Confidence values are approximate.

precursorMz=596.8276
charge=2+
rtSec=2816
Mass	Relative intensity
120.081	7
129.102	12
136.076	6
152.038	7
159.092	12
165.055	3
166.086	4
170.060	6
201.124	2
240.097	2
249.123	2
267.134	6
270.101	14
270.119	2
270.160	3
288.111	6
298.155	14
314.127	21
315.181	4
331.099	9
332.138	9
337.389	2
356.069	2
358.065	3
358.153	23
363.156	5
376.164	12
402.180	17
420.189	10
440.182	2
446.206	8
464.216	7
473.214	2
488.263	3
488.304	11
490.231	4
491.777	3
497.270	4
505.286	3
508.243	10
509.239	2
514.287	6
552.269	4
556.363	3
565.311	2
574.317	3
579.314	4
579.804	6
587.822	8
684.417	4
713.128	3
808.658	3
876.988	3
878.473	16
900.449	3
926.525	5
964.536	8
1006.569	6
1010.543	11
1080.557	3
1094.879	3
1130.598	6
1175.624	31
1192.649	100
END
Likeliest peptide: WKKIQQNTF (confidence 99%)
PTMs: none
Monoisotopic mass: 1191.6400 Da
Precursor error: +0.5 ppm
Matched intensity: 41%
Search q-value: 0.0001
Neutral mass: 1191.641 Da
Residues whose order the peaks leave open: K3-I4, Q6-N7
Explained peaks: 120.08 [Imm-F]; 159.09 [Imm-W]; 166.09 [y1]; 249.12 [y2-H2O]; 267.13 [y2]; 298.16 [b2-NH3]; 315.18 [b2]; 505.29 [b8-H2O 2+]; 509.24 [y4]; 514.29 [b8 2+]; 556.36 [b4]; 587.82 [precursor-H2O 2+]; 684.42 [b5]; 878.47 [y7]; 926.53 [b7]; 1006.57 [y8]; 1010.54 [b8-NH3]; 1192.65 [precursor]

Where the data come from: The specimen is from Homo sapiens. Enzyme: none (no digestion step). The data come from Orbitrap Ascend.